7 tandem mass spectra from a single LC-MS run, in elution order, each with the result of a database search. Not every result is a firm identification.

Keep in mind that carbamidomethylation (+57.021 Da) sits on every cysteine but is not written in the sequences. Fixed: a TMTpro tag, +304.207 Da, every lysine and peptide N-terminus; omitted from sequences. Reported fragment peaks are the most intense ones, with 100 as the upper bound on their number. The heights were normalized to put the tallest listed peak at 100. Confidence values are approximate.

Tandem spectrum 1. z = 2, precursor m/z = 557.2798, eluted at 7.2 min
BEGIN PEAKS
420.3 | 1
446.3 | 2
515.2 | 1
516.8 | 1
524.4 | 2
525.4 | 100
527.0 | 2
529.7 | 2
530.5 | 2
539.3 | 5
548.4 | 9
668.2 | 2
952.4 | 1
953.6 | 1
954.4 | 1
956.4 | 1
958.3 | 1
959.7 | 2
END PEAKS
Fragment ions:
548.4  precursor-H2O++
539.3  b2+
446.3  y4+
Peptide call: SM[+15.9949]ESSPR
How sure: 0.90
Not ruled out: none
Explained intensity: 12%; Protein match: Lysine-rich nucleolar protein 1 (KNOP1, Q1ED39)

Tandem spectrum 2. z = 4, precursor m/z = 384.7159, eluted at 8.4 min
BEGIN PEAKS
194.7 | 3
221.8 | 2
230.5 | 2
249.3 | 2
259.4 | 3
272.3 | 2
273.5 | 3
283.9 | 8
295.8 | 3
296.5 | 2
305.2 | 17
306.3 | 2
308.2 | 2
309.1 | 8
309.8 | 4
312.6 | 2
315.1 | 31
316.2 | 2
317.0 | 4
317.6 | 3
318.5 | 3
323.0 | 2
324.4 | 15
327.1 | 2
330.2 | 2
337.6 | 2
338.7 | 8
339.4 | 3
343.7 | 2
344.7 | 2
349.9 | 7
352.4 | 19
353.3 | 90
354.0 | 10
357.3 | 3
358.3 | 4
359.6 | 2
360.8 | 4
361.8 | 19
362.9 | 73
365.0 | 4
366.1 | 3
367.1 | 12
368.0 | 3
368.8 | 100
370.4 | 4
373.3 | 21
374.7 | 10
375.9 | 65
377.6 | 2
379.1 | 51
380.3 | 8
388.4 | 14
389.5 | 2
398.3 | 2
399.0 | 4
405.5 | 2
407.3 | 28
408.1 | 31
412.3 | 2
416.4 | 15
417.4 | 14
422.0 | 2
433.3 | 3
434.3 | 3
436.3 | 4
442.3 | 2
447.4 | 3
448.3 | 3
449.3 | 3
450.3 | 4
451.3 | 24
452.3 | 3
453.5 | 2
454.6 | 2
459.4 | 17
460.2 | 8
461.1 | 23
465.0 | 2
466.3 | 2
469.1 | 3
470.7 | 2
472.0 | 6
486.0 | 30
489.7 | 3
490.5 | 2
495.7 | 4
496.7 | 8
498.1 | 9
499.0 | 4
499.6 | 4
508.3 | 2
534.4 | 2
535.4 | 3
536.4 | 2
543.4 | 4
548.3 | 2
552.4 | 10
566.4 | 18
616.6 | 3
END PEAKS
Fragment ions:
353.3  b3++
362.9  b6+++
486.0  b5++
451.3  y1+
352.4  y3++
566.4  y2+
416.4  y4++
324.4  b5+++
283.9  y2++
452.3  y1+ isotope
Peptide call: ERDQHDK
How sure: 0.90
Not ruled out: none
Explained intensity: 29%; Protein match: GATOR2 complex protein WDR59 (WDR59, Q6PJI9)

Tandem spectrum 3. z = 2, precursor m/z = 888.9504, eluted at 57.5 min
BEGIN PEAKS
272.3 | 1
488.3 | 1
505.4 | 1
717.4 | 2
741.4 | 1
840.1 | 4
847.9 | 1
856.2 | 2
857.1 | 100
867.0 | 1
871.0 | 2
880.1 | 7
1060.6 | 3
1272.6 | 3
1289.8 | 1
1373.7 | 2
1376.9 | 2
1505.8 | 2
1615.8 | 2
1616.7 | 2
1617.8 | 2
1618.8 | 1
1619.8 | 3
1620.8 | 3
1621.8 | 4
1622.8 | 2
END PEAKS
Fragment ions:
880.1  precursor-H2O++
1272.6  b8-NH3+
741.4  b3+
488.3  y4+
Peptide call: CYLTM[+15.9949]TQALEAR
How sure: 0.60
Not ruled out: none

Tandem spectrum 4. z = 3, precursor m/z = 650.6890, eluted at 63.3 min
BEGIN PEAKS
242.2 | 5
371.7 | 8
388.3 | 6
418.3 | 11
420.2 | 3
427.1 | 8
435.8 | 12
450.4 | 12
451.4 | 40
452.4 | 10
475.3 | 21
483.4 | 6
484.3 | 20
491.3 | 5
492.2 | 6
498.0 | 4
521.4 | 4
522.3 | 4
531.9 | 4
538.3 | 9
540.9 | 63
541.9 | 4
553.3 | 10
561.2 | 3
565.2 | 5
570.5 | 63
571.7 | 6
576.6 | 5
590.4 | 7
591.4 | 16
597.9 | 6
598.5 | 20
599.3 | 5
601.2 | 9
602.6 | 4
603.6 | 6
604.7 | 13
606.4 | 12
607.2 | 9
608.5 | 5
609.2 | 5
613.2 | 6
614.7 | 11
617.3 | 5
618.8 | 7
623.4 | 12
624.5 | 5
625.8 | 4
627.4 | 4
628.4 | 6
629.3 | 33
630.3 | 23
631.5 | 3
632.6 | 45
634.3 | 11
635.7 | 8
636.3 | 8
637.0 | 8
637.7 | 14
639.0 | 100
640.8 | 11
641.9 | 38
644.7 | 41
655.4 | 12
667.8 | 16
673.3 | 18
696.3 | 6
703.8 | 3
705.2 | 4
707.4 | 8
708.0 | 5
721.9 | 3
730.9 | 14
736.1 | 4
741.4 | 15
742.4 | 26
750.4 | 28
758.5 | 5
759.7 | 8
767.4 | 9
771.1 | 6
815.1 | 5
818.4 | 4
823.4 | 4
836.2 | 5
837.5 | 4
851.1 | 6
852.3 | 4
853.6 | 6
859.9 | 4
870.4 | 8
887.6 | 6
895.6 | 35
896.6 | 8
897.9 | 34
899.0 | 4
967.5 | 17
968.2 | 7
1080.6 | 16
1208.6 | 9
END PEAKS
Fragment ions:
540.9  b7++
644.7  precursor-H2O+++
451.4  y1+
750.4  b11++
742.4  y4+
475.3  b6-H2O++
484.3  b6++
967.5  b6+
1080.6  b7+
741.4  b11-H2O++
604.7  b8++
435.8  y5++
655.4  y3+
606.4  a3+
634.3  b3+
418.3  b1+
452.4  y1+ isotope
1208.6  b8+
870.4  y5+
371.7  y4++
492.2  y6++
Peptide call: ISETTMLQSGM[+15.9949]K
How sure: 0.99
Not ruled out: none
Explained intensity: 32%; Protein match: Afadin (AFDN, P55196)

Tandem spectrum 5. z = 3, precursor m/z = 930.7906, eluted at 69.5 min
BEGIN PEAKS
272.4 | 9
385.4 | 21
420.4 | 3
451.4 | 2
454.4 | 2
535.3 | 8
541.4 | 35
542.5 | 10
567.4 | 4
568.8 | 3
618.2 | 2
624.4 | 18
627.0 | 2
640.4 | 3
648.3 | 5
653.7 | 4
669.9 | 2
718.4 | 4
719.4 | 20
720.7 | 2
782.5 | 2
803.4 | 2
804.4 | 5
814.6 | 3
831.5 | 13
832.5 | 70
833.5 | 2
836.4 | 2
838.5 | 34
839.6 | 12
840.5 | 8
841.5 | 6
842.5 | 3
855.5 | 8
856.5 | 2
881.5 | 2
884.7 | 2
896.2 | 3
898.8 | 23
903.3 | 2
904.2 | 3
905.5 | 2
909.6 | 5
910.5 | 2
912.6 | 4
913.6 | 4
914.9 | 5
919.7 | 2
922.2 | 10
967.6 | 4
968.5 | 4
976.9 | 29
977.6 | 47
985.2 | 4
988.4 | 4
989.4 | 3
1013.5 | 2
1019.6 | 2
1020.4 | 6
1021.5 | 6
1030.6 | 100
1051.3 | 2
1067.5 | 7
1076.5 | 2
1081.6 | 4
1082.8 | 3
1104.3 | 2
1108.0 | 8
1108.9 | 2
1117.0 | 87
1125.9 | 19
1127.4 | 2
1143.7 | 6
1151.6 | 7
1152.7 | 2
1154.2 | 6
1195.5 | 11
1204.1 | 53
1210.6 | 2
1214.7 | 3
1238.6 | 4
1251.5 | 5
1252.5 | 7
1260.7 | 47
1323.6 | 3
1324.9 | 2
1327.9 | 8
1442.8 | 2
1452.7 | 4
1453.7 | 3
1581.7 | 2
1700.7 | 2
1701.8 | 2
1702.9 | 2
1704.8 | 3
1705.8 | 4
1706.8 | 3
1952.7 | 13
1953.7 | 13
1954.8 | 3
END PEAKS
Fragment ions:
832.5  a5+
541.4  y5+ or a2+
838.5  y8+
976.9  b15++
385.4  y3+
1125.9  b18++
1953.7  b15+ isotope
1952.7  b15+
839.6  y8+ isotope
272.4  y2+
855.5  b13++
1252.5  b9+
1151.6  b8+
1154.2  b19++
988.4  b7+
967.6  y9+
912.6  b14++
1452.7  b11+
1081.6  y10+
640.4  y6+
1323.6  b10+
1453.7  b11+ isotope
989.4  b7+ isotope
803.4  b4+
1152.7  b8+ isotope
1210.6  y11+
669.9  y12++
Peptide call: TYSM[+15.9949]GGAYTAEQENEPTVGVIPR
How sure: 0.90
Not ruled out: none
Explained intensity: 33%; Protein match: Chromosome-associated kinesin KIF4A (KIF4A, O95239)

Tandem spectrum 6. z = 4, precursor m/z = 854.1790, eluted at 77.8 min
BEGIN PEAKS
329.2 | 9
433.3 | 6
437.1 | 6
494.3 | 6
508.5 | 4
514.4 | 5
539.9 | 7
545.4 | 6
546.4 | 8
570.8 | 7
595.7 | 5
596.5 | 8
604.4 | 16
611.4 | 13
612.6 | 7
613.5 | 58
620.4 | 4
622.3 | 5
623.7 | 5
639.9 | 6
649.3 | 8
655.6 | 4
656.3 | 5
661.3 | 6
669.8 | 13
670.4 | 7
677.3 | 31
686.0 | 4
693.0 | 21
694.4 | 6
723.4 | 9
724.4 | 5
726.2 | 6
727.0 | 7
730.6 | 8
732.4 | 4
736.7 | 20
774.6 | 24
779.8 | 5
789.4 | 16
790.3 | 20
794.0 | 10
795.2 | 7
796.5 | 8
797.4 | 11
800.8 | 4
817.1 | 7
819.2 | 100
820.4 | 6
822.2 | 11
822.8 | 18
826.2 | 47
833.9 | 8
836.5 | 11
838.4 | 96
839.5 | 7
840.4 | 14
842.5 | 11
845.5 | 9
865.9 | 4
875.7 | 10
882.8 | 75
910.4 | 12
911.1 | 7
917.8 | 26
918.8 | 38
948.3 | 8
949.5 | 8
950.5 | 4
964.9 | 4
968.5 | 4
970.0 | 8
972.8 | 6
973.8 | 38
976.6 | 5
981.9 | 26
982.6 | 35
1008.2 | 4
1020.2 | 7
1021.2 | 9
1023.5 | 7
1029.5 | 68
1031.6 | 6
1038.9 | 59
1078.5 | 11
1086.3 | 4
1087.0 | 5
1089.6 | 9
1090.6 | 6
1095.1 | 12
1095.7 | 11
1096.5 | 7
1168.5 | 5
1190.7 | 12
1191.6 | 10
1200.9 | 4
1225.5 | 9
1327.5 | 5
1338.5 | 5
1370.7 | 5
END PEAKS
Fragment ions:
882.8  y12++
1029.5  b20+++ or y15-H2O++
1038.9  y15++
613.5  b7++
826.2  b11++
981.9  y14++
917.8  y13++
774.6  y10++
693.0  y9++ or y15+++
822.8  y18+++
789.4  b4+
1095.1  y16++
1078.5  b6+
1225.5  b7+
329.2  y3+
546.4  b2+
730.6  y16+++
661.3  b3+
433.3  b1+
1338.5  b8+
Peptide call: QLDQCEM[+15.9949]ILQASEYEDLEHKPGR
How sure: 0.99
Not ruled out: none
Explained intensity: 37%; Protein match: 5'-deoxynucleotidase HDDC2 (HDDC2, Q7Z4H3)

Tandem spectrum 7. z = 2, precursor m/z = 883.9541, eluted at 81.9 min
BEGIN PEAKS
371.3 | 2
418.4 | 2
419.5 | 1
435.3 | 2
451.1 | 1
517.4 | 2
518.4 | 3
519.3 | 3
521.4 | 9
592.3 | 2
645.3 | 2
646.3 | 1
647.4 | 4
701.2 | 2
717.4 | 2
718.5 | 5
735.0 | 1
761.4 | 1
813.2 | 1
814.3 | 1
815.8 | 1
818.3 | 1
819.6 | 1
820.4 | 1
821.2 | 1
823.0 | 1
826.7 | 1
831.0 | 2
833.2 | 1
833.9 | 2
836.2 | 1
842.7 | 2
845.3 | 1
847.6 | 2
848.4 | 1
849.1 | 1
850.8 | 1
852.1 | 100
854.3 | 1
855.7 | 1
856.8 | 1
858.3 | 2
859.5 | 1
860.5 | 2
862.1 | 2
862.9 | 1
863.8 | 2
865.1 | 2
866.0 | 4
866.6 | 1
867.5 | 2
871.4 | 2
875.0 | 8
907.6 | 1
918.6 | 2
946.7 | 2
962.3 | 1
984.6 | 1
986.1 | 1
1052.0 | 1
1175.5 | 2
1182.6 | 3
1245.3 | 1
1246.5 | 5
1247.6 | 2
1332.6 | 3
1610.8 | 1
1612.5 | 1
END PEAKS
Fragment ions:
521.4  b2+
875.0  precursor-H2O++
1246.5  y11+
718.5  y5-H2O+
1332.6  b10+
592.3  b3+
1247.6  y11+ isotope
435.3  y3+
Peptide call: TDAPASALWDIM[+15.9949]R
How sure: 0.90
Not ruled out: none
Explained intensity: 16%; Protein match: tRNA (guanine(26)-N(2))-dimethyltransferase (TRMT1, Q9NXH9)

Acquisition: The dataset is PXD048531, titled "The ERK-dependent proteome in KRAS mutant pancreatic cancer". The sample was obtained from Homo sapiens. Conditions of this sample: material: cultured cells; health: pancreatic ductal adenocarcinoma (KRAS mutant); extract: total peptides (global proteome); multiplexed conditions: SCH772984 1 uM vs vehicle (DMSO), 1 h and 24 h; fraction: 8. Proteolysis was carried out with trypsin. Mass spectrometer Orbitrap Fusion Lumos, fragmentation CID. Fragment tolerance: 0.5 m/z.